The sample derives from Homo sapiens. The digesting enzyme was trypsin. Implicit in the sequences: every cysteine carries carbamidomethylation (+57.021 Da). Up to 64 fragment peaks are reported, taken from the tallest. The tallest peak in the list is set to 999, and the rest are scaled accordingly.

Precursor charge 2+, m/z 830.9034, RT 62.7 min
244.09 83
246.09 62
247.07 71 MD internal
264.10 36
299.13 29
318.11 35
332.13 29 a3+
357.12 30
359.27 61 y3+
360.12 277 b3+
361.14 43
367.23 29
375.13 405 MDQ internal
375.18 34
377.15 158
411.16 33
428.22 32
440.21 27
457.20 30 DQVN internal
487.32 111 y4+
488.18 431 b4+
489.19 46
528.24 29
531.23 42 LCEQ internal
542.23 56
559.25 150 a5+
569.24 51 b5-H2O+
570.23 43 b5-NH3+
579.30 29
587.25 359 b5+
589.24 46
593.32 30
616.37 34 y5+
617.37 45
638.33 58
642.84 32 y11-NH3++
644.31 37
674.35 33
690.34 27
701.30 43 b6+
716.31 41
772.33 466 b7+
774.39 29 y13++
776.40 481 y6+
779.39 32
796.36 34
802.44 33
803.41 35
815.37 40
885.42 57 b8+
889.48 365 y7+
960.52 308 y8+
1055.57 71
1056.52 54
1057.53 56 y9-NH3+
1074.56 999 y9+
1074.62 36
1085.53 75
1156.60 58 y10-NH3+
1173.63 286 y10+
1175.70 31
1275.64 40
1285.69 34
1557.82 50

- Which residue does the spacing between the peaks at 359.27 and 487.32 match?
  Subtraction gives 128.05, which matches the residue mass of glutamine (Q) (128.06).

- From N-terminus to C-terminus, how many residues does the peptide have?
  Residue count: 14.

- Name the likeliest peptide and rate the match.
  (+42.01)-AMDQVNALCEQLVK
Confidence: high

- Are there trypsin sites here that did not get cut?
  No.

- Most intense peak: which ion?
  m/z 1074.56 is identified as y9+, representing the last 9 residues (NALCEQLVK), charge 1+.

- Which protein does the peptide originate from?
  Exportin-5 (XPO5, Q9HAV4), residues 2 to 15.

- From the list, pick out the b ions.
  b3, b4, b5, b6, b7 and b8.